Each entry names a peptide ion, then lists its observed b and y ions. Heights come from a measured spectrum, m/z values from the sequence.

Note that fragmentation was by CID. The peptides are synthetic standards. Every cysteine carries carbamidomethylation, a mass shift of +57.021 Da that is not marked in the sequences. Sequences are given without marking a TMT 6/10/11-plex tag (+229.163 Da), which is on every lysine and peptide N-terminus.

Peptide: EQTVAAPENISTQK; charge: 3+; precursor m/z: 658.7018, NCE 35
<pre>
346.71 <3> "y4++",
359.21 <12> "b1",
376.28 <74> "y1",
403.25 <3> "y5++",
460.27 <3> "y6++",
487.27 <26> "b2",
504.33 <47> "y2",
573.32 <29> "y8++",
588.32 <100> "b3",
605.38 <26> "y3",
608.84 <6> "y9++",
644.36 <21> "y10++",
687.39 <15> "b4",
692.41 <91> "y4",
693.89 <15> "y11++",
758.42 <15> "b5",
805.50 <3> "y5",
808.45 <6> "y13++",
829.46 <82> "b6",
1055.56 <6> "b8",
1145.64 <6> "y8",
1169.60 <3> "b9",
1282.68 <3> "b10"
</pre>

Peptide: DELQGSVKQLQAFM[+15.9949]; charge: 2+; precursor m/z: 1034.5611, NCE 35
<pre>
345.20 <12> "b1",
474.24 <12> "b2",
587.32 <6> "b3",
658.38 <6> "b8++",
715.38 <18> "b4",
722.41 <18> "b9++",
778.96 <29> "b10++",
842.99 <88> "b11++",
859.44 <6> "b6",
878.50 <100> "b12++",
958.50 <12> "b7",
1315.76 <6> "b8"
</pre>

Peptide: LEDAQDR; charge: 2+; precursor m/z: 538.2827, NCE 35
<pre>
175.12 <15> "y1",
290.15 <1> "y2",
343.25 <6> "b1",
418.20 <2> "y3",
472.30 <17> "b2",
489.24 <99> "y4",
587.32 <100> "b3",
604.27 <8> "y5",
658.36 <11> "b4",
733.31 <10> "y6",
786.42 <11> "b5",
901.45 <44> "b6"
</pre>

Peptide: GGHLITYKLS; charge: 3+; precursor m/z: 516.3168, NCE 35
<pre>
241.14 <3> "b3++",
297.68 <24> "b4++",
354.22 <21> "b5++",
404.75 <11> "b6++",
420.76 <3> "y5++",
477.30 <6> "y6++",
481.27 <100> "b3",
486.28 <3> "b7++",
576.39 <8> "y3",
594.36 <7> "b4",
664.91 <2> "b8++",
707.44 <3> "b5",
739.46 <8> "y4",
840.50 <19> "y5",
953.59 <1> "y6"
</pre>

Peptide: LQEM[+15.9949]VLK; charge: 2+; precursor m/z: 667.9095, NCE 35
<pre>
343.25 <53> "b1",
376.28 <84> "y1",
471.31 <34> "b2",
489.36 <60> "y2",
496.79 <4> "y6++",
588.43 <28> "y3",
600.36 <100> "b3",
735.46 <37> "y4",
747.39 <17> "b4",
846.46 <34> "b5",
864.51 <25> "y5",
959.54 <56> "b6",
992.56 <51> "y6"
</pre>

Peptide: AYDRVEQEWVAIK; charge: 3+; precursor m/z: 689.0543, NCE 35
<pre>
301.21 <7> "b1",
330.24 <3> "y4++",
368.20 <12> "b4++",
376.28 <83> "y1",
417.74 <3> "b5++",
423.28 <1> "y5++",
464.27 <3> "b2",
482.26 <28> "b6++",
489.36 <52> "y2",
546.29 <18> "b7++",
560.40 <100> "y3",
579.30 <43> "b3",
610.81 <90> "b8++",
616.35 <11> "y8++",
659.47 <58> "y4",
665.88 <12> "y9++",
703.85 <52> "b9++",
735.40 <8> "b4",
743.93 <83> "y10++",
753.38 <79> "b10++",
788.90 <51> "b11++",
801.45 <8> "y11++",
834.47 <3> "b5",
845.54 <66> "y5",
882.98 <17> "y12++",
963.51 <7> "b6",
974.59 <11> "y6",
1091.57 <3> "b7",
1102.65 <13> "y7",
1220.61 <26> "b8",
1231.69 <1> "y8",
1330.76 <3> "y9",
1406.69 <6> "b9",
1505.76 <4> "b10",
1576.80 <3> "b11",
1689.88 <2> "b12"
</pre>

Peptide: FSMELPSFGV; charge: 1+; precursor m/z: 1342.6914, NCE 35
<pre>
464.27 <8> "b2",
506.26 <3> "y5",
595.31 <11> "b3",
619.34 <1> "y6",
724.35 <79> "b4",
837.44 <100> "b5",
934.49 <5> "b6",
1021.52 <12> "b7",
1168.59 <23> "b8",
1225.61 <13> "b9"
</pre>

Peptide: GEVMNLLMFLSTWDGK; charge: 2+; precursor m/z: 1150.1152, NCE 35
<pre>
376.28 <36> "y1",
433.30 <27> "y2",
734.40 <9> "y4",
760.39 <18> "b5",
835.45 <9> "y5",
873.47 <18> "b6",
892.97 <9> "y13++",
922.48 <18> "y6",
986.55 <27> "b7",
1007.02 <18> "y15++",
1035.57 <18> "y7",
1117.59 <100> "b8",
1182.64 <18> "y8",
1264.66 <18> "b9",
1313.68 <18> "y9",
1377.75 <18> "b10",
1426.76 <18> "y10",
1866.93 <18> "b14",
1923.95 <9> "b15"
</pre>

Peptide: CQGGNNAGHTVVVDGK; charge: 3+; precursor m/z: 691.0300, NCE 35
<pre>
376.28 <4> "y1",
390.20 <2> "b1",
433.30 <68> "y2",
518.26 <3> "b2",
542.32 <4> "y8++",
548.32 <70> "y3",
563.26 <25> "b9++",
570.83 <2> "y9++",
575.28 <2> "b3",
606.35 <3> "y10++",
613.78 <64> "b10++",
632.30 <5> "b4",
647.39 <68> "y4",
663.31 <49> "b11++",
712.85 <100> "b12++",
746.35 <50> "b5",
748.90 <8> "y13++",
762.38 <61> "b13++",
777.42 <1> "y14++",
819.90 <33> "b14++",
845.53 <25> "y6",
848.41 <5> "b15++",
860.39 <5> "b6",
931.43 <12> "b7",
946.58 <16> "y7",
988.45 <21> "b8",
1125.51 <2> "b9"
</pre>